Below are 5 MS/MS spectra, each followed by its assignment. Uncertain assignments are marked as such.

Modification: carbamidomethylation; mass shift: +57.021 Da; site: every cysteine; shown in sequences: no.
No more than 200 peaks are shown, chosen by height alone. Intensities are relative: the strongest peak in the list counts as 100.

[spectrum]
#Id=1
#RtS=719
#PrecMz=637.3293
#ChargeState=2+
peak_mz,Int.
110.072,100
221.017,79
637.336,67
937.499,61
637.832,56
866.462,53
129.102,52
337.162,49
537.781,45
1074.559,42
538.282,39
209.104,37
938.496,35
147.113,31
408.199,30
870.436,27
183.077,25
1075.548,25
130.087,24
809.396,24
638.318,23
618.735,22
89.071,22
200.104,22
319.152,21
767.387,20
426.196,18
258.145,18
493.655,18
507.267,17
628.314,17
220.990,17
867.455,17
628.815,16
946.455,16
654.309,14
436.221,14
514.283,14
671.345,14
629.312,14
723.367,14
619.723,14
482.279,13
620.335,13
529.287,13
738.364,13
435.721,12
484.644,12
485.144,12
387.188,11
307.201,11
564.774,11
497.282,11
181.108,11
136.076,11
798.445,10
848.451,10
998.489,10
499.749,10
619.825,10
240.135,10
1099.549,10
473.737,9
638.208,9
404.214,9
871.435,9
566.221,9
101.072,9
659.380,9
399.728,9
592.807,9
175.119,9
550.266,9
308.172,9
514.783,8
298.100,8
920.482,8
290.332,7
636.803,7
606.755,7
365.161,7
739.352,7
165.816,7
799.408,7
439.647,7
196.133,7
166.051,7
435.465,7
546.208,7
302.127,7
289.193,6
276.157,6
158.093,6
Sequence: AQHAVILDQEK with a sodium ion in place of a proton (+21.982 Da); the site is not settled
Confidence in the match: 90%
Next best: none close
Identified fragments:
- Imm-Q, 101.072
- Imm-H, 110.072
- y1-H2O, 129.102
- y1-NH3, 130.087
- y1, 147.113
- HA-CO internal, 181.108
- b2-NH3, 183.077
- b2, 200.104
- HA internal, 209.104
- y2-H2O, 258.145
- y2, 276.157
- HAV internal, 308.172
- b3-H2O, 319.152
- b3, 337.162
- y3-NH3, 387.188
- y3, 404.214
- b4, 408.199
- b8²⁺, 435.721
- b9²⁺, 499.749
- b5, 507.267
- y9²⁺, 537.781
- y9²⁺ 13C, 538.282
- y10-H2O²⁺, 592.807
- precursor-H2O²⁺, 628.314
- precursor-H2O²⁺ 13C, 628.815
- precursor-H2O²⁺ 13C2, 629.312
- y5, 654.309
- y6, 767.387
- y7-H2O, 848.451
- y7, 866.462
- b8, 870.436
- b8 13C, 871.435
- y8-NH3, 920.482
- y8, 937.499
- y8 13C, 938.496
- b9, 998.489
- y9, 1074.559

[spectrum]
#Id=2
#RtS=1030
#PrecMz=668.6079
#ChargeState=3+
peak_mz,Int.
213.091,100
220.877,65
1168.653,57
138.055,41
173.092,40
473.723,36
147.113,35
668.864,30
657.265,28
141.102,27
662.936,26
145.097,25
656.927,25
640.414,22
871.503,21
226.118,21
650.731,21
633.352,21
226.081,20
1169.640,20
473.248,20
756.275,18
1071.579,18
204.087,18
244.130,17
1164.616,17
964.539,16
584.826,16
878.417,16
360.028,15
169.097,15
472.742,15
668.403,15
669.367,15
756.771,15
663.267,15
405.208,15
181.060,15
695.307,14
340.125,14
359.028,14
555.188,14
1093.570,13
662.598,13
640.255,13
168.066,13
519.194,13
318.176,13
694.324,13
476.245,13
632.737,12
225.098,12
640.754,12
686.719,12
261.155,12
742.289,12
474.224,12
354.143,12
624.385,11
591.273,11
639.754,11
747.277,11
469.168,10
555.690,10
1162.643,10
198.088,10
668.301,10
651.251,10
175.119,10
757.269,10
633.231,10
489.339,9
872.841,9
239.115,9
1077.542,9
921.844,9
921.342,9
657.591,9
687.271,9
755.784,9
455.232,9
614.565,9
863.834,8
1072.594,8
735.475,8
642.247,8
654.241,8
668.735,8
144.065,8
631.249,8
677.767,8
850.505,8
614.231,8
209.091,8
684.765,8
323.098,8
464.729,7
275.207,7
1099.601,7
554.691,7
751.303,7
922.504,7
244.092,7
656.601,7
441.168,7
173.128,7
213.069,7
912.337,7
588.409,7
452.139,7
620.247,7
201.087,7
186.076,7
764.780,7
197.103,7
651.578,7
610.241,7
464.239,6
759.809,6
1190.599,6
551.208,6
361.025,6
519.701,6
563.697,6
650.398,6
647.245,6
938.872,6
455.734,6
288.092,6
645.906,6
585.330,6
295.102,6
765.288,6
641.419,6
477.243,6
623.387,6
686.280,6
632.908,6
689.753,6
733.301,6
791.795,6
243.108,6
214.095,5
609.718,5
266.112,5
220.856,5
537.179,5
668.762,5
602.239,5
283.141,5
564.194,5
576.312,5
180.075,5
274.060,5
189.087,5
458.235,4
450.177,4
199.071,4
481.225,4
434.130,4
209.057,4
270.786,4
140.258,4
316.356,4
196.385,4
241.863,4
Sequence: QNNEEGLTSDSSLDASGNK and a calcium ion in place of two protons (+37.947 Da), position not fixed by the fragments
Confidence in the match: 40%
Next best: none close
Identified fragments:
- y1, 147.113
- b2-H2O, 225.098
- b2-NH3, 226.081
- b2, 243.108
- y2-NH3, 244.130
- y2, 261.155
- y3, 318.176
- b3-NH3, 340.125
- y4, 405.208
- y5-H2O, 458.235
- b4-NH3, 469.168
- y5, 476.245
- y11-NH3²⁺, 551.208
- y6, 591.273
- y12²⁺, 610.241
- b6-H2O, 654.241
- precursor-H2O³⁺, 662.598
- precursor-NH3³⁺, 662.936
- precursor-NH3³⁺ 13C, 663.267
- y14-H2O²⁺, 686.280
- y15-NH3²⁺, 751.303
- y15²⁺, 759.809
- y17-NH3²⁺, 872.841
- y9, 878.417

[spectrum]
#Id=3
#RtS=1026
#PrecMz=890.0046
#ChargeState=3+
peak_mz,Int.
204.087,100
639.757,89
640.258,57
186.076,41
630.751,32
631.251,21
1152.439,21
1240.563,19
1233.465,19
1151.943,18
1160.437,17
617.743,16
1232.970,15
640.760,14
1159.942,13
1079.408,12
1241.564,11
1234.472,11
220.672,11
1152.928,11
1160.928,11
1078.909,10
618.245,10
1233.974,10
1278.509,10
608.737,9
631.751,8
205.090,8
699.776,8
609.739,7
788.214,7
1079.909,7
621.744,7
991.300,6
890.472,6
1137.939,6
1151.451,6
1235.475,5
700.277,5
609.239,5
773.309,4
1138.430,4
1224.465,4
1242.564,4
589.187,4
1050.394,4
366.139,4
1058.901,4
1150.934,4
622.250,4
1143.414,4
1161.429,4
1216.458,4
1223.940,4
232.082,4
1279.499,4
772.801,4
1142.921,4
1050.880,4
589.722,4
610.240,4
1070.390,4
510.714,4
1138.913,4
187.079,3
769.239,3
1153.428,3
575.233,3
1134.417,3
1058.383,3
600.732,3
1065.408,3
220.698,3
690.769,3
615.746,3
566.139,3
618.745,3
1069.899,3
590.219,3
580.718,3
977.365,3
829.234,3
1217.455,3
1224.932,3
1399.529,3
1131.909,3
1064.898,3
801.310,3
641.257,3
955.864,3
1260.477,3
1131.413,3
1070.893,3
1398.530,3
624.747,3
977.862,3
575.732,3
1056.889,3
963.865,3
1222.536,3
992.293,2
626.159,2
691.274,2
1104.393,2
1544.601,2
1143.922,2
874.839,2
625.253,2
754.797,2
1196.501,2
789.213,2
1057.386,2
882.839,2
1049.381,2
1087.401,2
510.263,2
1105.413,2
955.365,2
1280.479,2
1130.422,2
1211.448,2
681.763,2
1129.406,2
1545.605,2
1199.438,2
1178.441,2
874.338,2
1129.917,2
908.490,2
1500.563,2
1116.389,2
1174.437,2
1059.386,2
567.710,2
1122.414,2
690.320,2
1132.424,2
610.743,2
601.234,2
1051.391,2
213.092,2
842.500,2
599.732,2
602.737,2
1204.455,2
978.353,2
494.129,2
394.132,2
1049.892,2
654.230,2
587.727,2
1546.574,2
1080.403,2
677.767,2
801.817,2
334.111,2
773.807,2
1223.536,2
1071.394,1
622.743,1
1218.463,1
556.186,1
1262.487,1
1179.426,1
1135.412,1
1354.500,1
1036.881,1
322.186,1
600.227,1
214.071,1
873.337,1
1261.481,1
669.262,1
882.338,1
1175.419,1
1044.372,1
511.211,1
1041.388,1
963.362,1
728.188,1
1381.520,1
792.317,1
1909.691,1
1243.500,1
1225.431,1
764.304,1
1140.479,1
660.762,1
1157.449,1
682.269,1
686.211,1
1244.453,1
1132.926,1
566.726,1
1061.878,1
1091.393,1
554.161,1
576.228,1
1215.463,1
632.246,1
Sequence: unassigned

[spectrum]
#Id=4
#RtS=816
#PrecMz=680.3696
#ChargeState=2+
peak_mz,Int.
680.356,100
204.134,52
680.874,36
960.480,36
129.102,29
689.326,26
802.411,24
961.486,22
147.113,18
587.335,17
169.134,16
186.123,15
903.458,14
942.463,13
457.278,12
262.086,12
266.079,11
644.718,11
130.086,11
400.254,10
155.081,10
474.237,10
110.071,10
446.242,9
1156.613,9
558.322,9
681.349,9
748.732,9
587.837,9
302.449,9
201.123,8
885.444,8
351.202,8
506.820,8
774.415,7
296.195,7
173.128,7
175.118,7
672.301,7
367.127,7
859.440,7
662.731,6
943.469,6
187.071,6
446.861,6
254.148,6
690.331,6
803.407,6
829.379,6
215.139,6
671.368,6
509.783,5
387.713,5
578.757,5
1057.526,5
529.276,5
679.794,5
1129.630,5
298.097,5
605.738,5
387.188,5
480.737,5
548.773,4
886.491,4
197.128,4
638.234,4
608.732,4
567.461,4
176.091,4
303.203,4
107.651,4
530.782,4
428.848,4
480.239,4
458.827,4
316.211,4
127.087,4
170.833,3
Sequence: GEMK(me2)GSAITGPVGK
Confidence in the match: 90%
Next best: none close
PTMs: dimethylation on K4 | Theoretical neutral mass: 1358.7228 Da | Mass error: +1.4 ppm | Cleavages seen: 9 of 13
Identified fragments:
- GP-CO internal, 127.087
- y1-H2O, 129.102
- y1-NH3, 130.086
- y1, 147.113
- GP internal, 155.081
- PV-CO internal, 169.134
- y2-H2O, 186.123
- b2, 187.071
- PV internal, 197.128
- y2, 204.134
- IT internal, 215.139
- GPV internal, 254.148
- y3, 303.203
- y4, 400.254
- a4, 446.242
- y5, 457.278
- b4, 474.237
- b10²⁺, 480.737
- b11²⁺, 529.276
- y6, 558.322
- y12²⁺, 587.335
- y12²⁺ 13C, 587.837
- precursor-H2O²⁺, 671.368
- b7-NH3, 672.301
- b7, 689.326
- b7 13C, 690.331
- a8, 774.415
- b8, 802.411
- b8 13C, 803.407
- b9-H2O, 885.444
- y10, 886.491
- b9, 903.458
- b10-H2O, 942.463
- b10-H2O 13C, 943.469
- b10, 960.480
- b10 13C, 961.486
- b11, 1057.526
- b12, 1156.613

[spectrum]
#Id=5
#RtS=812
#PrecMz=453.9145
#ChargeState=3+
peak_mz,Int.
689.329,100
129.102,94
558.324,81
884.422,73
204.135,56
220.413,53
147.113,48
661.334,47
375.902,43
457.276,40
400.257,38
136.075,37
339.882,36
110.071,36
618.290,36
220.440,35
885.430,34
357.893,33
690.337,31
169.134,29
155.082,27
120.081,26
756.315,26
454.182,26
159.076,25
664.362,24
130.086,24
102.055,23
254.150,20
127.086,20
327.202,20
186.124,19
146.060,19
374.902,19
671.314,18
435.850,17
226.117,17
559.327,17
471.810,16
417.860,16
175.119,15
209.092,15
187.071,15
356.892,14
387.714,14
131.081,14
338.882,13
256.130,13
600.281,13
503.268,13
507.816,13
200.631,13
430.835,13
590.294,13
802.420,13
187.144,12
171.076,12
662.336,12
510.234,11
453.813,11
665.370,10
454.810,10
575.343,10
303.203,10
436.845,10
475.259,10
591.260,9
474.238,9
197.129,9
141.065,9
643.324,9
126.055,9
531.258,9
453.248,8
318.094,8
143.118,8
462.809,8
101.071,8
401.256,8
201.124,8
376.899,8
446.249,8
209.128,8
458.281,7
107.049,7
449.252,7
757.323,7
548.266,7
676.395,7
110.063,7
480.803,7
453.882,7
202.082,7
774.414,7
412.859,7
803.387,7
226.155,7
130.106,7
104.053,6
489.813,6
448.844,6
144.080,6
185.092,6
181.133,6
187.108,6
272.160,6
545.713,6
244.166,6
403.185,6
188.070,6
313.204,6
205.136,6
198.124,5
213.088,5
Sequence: GEMK(me2)GSAITGPVGK
Confidence in the match: 85%
Next best: none close
PTMs: dimethylation on K4 | Theoretical neutral mass: 1358.7228 Da | Mass error: -0.8 ppm | Cleavages seen: 11 of 13
Identified fragments:
- Imm-E, 102.055
- Imm-M, 104.053
- y1-H2O, 129.102
- y1-NH3, 130.086
- y1-H2O 13C, 130.106
- y1, 147.113
- a2, 159.076
- y2-H2O, 186.124
- b2, 187.071
- y2-NH3, 187.108
- y4²⁺, 200.631
- y2, 204.135
- y2 13C, 205.136
- GPV internal, 254.150
- TGP internal, 256.130
- SAI internal, 272.160
- y3, 303.203
- y7-H2O²⁺, 327.202
- y4, 400.257
- y5, 457.276
- y5 13C, 458.281
- b4, 474.238
- a5, 503.268
- b5, 531.258
- y6, 558.324
- y6 13C, 559.327
- a6, 590.294
- b6-H2O, 600.281
- b6, 618.290
- a7, 661.334
- a7 13C, 662.336
- b7-H2O, 671.314
- b7, 689.329
- b7 13C, 690.337
- a8, 774.414
- b8, 802.420

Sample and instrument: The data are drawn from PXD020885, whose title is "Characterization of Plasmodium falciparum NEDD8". Taxonomy: Saccharomyces cerevisiae. Conditions of this sample: strain: BY4741; material: anti-HA immunoprecipitate of cell lysate; genotype: wild type; treatment: anti-HA immunoprecipitation; medium: YPD; extract: in-gel tryptic digest. Protein cleavage by trypsin. Instrument: Q Exactive HF; fragmentation: HCD.